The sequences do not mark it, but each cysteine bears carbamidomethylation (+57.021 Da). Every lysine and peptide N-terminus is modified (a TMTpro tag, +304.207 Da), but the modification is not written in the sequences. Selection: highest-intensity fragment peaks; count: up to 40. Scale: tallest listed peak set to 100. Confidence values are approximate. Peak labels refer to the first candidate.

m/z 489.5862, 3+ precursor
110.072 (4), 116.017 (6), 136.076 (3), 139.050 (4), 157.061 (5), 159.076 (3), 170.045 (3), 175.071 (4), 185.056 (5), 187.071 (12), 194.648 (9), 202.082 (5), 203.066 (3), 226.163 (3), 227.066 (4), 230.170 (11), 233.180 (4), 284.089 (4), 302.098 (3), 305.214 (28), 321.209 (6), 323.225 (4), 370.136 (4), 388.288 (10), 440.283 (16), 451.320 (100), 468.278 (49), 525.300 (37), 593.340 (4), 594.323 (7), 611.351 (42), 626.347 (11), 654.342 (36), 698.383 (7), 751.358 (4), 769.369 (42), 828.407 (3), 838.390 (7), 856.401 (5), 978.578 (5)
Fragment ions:
  451.320 y(1)
  226.163 y(1)²⁺
  611.351 y(2)
  698.383 y(3)
  468.278 b(1)
  525.300 b(2)
  654.342 b(3)
  769.369 b(4)
  856.401 b(5)
  593.340 y(2)-H2O
  594.323 y(2)-NH3
  751.358 b(4)-H2O
  838.390 b(5)-H2O
  440.283 a(1)
  626.347 a(3)
  828.407 a(5)
  159.076 internal GE-CO
  175.071 internal DS-CO
  185.056 internal DS-H2O
  187.071 internal GE
  203.066 internal DS
  284.089 internal GED-H2O
  302.098 internal GED
  136.076 Y immonium
  305.214 intact tag
Candidates, best first:
1. YGEDSCK | 0.99
Elemental formula: C50[13C]14H101N11[15N]4O21S
Precursor mass error: -0.0 ppm
Intensity explained: 84%
Bonds covered: 6 of 6
Protein match: Titin (TTN, A0A9F5I8Y1)
Position in protein: 31065-31071
Protein's organism: Python bivittatus

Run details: The specimen is from Python bivittatus. Sample details: material: heart ventricle tissue; mixed: pooled feeding timepoints (TMT multiplex). Proteins were digested with trypsin. For these measurements the instrument was Q Exactive HF-X. Processing: isotope clusters collapsed and converted to charge 1; other peaks left as measured.